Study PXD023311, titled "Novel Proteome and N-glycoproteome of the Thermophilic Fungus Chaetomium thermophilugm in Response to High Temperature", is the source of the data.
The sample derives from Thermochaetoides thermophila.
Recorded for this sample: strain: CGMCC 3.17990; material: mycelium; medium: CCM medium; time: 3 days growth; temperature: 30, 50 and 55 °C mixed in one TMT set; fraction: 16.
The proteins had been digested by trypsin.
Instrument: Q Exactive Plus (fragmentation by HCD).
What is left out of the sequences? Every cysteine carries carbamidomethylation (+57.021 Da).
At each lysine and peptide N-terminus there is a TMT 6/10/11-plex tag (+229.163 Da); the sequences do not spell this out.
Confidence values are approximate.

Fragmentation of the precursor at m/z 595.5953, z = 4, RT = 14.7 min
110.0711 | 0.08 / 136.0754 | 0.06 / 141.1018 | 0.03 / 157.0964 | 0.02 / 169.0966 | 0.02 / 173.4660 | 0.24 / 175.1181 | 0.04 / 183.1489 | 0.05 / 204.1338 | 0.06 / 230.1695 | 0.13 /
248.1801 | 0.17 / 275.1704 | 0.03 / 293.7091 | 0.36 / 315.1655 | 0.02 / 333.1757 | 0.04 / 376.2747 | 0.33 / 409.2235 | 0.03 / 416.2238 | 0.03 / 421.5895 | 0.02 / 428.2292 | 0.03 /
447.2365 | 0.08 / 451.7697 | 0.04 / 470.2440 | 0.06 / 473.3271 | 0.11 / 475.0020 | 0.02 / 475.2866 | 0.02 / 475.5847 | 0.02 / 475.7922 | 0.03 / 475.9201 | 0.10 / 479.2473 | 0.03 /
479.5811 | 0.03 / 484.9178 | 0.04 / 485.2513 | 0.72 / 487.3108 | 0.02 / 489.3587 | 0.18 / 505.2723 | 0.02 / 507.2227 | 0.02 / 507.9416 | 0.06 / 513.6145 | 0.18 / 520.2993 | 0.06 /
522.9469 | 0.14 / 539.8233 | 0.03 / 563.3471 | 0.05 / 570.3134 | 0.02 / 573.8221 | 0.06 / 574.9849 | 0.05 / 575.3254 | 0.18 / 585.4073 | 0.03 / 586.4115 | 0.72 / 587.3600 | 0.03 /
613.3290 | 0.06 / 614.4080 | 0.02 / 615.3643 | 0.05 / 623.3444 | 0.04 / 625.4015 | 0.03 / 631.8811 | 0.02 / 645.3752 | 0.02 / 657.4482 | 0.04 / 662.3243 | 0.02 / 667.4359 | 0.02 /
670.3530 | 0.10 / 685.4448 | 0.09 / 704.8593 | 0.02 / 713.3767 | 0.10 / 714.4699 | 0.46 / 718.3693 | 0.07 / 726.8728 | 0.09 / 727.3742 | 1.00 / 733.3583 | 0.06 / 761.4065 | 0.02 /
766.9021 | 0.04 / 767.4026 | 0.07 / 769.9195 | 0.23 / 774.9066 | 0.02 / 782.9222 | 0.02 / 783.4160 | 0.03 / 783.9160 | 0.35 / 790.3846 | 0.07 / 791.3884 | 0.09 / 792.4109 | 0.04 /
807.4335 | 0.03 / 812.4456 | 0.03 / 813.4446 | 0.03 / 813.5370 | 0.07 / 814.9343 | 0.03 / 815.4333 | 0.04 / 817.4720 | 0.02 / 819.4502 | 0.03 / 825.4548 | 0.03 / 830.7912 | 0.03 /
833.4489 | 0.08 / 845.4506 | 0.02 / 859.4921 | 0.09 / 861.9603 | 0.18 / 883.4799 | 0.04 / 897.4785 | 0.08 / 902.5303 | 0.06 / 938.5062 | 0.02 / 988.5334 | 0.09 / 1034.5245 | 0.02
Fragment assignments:
y1+ 376.2747
y2+ 489.3587
y3+ 586.4115
y3++ 293.7091
y4+ 657.4482
y5+ 714.4699
y6+ 813.5370
b4+ 902.5303
b4++ 451.7697
b5++ 520.2993
b7++ 613.3290
b7+++ 409.2235
b8+++ 428.2292
b9++ 670.3530
b9+++ 447.2365
b10++ 727.3742
b10+++ 485.2513
b11++ 783.9160
b11+++ 522.9469
b12++ 833.4489
b13++ 861.9603
b14++ 897.4785
b10-H2O++ 718.3693
b11-H2O++ 774.9066
internal AP-CO 141.1018
internal VG 157.0964
internal AP 169.0966
immonium H 110.0711
intact tag 230.1695
Assignment: EAKDHGEGGNIVGAPLK
Match confidence: 0.99
Molecular formula: C96[13C]12H178N25[15N]3O31; Explained intensity: 60%; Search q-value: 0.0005; Organism: Chaetomium thermophilum; Neutral mass: 2378.352 Da; Order not shown by the fragments: E1-D4, G6-E7